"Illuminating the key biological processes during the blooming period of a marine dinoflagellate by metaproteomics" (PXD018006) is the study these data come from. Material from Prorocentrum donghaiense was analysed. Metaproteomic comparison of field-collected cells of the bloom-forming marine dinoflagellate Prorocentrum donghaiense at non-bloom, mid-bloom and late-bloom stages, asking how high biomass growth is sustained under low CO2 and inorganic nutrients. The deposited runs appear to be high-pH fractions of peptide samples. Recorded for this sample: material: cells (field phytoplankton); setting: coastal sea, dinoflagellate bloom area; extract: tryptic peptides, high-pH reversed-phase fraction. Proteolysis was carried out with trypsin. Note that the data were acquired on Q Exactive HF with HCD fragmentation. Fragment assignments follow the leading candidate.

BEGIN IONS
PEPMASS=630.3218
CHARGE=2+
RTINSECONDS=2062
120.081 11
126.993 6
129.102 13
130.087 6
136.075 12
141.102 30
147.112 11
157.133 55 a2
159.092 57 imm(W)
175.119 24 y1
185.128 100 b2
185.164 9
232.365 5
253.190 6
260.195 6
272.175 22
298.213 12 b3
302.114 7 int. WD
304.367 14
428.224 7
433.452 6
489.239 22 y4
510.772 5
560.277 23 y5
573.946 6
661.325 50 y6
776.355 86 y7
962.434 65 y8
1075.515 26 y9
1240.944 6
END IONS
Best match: LALWDTAGQER
How sure: 99%
Modified residues: none
Error: -1.2 ppm
Share of listed intensity explained: 74%
Bond coverage: 7 of 10
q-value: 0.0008
From protein: Uncharacterized protein (PCOR1329_LOCUS30216, A0ABN9SK19)
Observed mass: 1258.629 Da
Order not shown by the fragments: L1-A2, G8-E10